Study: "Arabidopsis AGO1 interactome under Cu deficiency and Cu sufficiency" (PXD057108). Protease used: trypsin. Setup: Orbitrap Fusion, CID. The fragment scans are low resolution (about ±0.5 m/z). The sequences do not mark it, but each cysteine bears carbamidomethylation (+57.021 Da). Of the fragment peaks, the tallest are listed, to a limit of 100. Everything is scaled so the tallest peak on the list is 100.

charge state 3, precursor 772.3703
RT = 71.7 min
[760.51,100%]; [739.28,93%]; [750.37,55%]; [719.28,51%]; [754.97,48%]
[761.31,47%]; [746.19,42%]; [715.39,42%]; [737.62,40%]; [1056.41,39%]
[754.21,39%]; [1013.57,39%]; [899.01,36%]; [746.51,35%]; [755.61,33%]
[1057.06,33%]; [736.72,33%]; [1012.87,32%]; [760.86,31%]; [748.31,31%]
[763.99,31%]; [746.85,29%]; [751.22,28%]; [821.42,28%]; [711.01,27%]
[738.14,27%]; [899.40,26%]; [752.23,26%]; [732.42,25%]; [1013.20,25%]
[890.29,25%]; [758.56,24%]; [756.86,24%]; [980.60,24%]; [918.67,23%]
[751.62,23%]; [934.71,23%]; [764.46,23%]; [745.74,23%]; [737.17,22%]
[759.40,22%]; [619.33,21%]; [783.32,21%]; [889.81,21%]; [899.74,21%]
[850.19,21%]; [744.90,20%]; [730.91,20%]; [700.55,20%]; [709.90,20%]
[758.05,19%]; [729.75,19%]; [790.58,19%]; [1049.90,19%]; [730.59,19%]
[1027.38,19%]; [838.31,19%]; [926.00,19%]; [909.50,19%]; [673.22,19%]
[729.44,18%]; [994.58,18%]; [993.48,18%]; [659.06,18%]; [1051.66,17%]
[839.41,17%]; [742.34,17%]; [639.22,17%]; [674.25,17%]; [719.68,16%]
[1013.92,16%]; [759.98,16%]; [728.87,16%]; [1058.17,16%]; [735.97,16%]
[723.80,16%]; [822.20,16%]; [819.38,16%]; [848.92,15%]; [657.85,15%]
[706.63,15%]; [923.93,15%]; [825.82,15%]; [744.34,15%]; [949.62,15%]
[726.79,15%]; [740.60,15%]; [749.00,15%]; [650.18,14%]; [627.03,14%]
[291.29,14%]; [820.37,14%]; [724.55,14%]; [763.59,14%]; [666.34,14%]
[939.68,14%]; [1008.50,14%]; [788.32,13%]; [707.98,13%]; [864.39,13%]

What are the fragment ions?
291.29 y3 +SGK, 619.33 y6 +SQL, 750.37 y7 +M, 821.42 y8 +A, 1051.66 y10 +TE, 739.28 y14++, 899.01 y17++ +FAT, 934.71 y18++ +A, 666.34 b7, 838.31 b9 +AT, 748.31 b15++, 783.32 b16++ +A, 848.92 b17++ +M, 1012.87 b20++ +SQL, 1056.41 b21++ +S, 751.22 y7 isotope

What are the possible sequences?
1) GSGFVAFATPEEATEAMSQLSGK - almost certain

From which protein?
Polyadenylate-binding protein 2 (PAB2, P42731), residues 359 to 381.

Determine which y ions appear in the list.
y3, y6, y7, y8, y10, y14, y17 and y18.

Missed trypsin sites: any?
None present.

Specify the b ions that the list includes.
b7, b9, b15, b16, b17, b20 and b21.